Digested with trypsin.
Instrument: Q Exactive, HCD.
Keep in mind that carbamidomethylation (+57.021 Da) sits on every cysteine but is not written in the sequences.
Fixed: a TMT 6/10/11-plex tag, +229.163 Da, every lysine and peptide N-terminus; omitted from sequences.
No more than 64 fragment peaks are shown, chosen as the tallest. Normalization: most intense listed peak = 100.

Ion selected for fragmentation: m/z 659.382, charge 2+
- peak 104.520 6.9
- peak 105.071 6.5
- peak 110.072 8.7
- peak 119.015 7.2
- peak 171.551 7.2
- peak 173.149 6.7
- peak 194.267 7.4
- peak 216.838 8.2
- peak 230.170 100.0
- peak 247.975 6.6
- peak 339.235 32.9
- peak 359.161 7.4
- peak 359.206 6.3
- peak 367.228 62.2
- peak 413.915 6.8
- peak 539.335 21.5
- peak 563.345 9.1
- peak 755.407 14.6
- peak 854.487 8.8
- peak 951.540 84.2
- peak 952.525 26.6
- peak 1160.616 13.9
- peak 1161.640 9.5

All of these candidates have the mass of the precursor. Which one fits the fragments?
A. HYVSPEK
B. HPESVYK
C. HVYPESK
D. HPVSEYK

Option D.

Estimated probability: 95%
Marked peaks: {"immonium H": 110.07, "tag ion": 230.17, "a1+": 339.24, "b1+": 367.23, "y2+": 539.34, "b3+": 563.35, "y4+": 755.41, "y5+": 854.49, "y6+": 951.54}